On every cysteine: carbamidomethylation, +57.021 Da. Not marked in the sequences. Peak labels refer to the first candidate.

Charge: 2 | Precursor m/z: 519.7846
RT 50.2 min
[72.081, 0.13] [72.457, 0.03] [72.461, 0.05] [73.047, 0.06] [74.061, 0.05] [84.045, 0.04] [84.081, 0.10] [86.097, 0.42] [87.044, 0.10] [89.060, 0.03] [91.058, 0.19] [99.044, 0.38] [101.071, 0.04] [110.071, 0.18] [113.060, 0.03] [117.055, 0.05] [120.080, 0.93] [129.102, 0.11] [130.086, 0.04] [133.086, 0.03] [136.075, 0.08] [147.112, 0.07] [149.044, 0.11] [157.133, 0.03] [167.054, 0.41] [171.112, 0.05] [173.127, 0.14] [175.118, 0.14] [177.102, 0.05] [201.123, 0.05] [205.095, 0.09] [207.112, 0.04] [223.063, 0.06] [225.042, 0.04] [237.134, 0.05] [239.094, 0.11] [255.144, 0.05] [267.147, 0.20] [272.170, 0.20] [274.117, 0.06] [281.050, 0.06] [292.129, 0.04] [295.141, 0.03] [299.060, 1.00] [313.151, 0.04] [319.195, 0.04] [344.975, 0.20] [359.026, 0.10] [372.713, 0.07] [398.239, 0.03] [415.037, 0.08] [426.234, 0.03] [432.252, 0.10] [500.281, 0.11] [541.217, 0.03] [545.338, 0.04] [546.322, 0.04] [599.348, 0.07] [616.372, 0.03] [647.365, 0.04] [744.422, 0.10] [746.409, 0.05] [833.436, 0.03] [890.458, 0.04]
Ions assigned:
y1 +K: 147.112
y3 +TA: 319.195
y5 +NL: 546.322
y6 +T: 647.365
y7 +P: 744.422
y7^2: 372.713
b2 +FF: 295.141
y1-H2O: 129.102
y1-NH3: 130.086
y2-NH3: 201.123
a2: 267.147
PTN internal: 313.151
PTNL internal: 426.234
immonium T: 74.061
immonium K-NH3: 84.081
immonium L/I: 86.097
immonium F: 120.080
Hits:
#1 FFPTNLTAK, 98%
Monoisotopic mass: 1037.5546 Da
Error: +0.1 ppm
Intensity explained: 32%
Backbone bonds with an ion: 5 of 8
Species: Nitrospira moscoviensis
Order not fixed by the main ion series: N5-L6, T7-A8

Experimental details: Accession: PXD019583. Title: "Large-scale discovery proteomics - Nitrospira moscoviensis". The sample analysed here came from Nitrospira moscoviensis. Experimental condition: run type: fraction series; strain: M-1; genome: NZ_CP011801.1; material: cells; medium: NOB mineral salts medium with nitrite; setting: membrane bioreactor, steady state; extract: soluble protein fraction, high pH reversed-phase fractionated; fraction: high pH fraction 6. Proteolysis: trypsin. The instrument in this experiment was Q Exactive.